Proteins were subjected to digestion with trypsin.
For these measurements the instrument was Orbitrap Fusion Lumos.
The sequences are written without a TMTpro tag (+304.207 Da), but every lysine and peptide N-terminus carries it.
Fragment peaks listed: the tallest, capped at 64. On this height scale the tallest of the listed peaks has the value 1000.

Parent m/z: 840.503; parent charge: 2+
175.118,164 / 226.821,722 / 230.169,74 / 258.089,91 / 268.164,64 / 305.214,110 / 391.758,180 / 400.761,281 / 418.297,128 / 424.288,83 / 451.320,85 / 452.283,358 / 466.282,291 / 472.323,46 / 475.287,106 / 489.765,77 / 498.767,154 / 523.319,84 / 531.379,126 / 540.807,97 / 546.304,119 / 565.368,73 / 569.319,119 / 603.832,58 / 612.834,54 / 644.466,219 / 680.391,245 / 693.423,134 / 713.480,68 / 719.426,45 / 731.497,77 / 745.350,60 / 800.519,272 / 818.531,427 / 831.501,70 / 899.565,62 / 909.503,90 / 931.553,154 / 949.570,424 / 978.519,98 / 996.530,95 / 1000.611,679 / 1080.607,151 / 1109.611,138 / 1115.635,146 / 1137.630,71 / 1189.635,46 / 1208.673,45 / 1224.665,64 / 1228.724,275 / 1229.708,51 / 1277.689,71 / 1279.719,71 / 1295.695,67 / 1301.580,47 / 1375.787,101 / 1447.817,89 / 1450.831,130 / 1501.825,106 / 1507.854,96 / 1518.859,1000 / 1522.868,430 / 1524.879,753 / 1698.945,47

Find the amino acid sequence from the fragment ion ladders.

Precursor: m/z 840.503; charge: 2+; neutral mass: 1678.991 Da.

y ladder as read from the C-terminus, with water plus a proton (19.018) as the base:
y1 175.118: +156.100 = R
y(n) 472.323: +297.205 = unidentified residues
y(n) 899.565: +427.242 = unidentified residues
y(n) 1000.611: +101.046 = T
y(n) 1115.635: +115.024 = D
y(n) 1228.724: +113.089 = L/I
Last y -> MH+ (whole peptide): 451.27 = F with the terminal +304.21

Here is the b series, read from the N-terminus and starting from a proton (1.007):
b1 452.283: +451.276 = F with the terminal +304.21
b2 565.368: +113.085 = L/I
b3 680.391: +115.023 = D
b5 909.503: +229.112 = tentatively Q + T, order unknown
b6 996.530: +87.027 = S
b7 1109.611: +113.081 = L/I
b8 1208.673: +99.062 = V
b9 1279.719: +71.046 = A
Remaining mass between the last b ion and MH+ - H2O: 382.27 = unidentified residues

b 909.503 plus y 899.565 differs from the neutral mass plus two protons by 128.06 = Q
b 1279.719 plus y 175.118 differs from the neutral mass plus two protons by 226.17 = maybe L/I + L/I

Result: FLDTQSLVA<226.17>R, incomplete where a mass is shown. L is written for L/I.

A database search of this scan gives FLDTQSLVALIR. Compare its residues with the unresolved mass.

LI accounts for the 226.17 gap (calc. 226.168).
Its calculated mass is 1678.994 Da, and the precursor gives 1678.991.

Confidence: almost certain, 99%
Matched peaks:
* 175.118 = y1
* 305.214 = whole tag
* 424.288 = a1
* 452.283 = b1
* 472.323 = y4
* 565.368 = b2
* 680.391 = b3
* 831.501 = prec-H2O²⁺
* 899.565 = y8
* 909.503 = b5
* 978.519 = b6-H2O
* 996.530 = b6
* 1000.611 = y9
* 1109.611 = b7
* 1115.635 = y10
* 1208.673 = b8
* 1228.724 = y11
* 1279.719 = b9
* 1375.787 = b10-NH3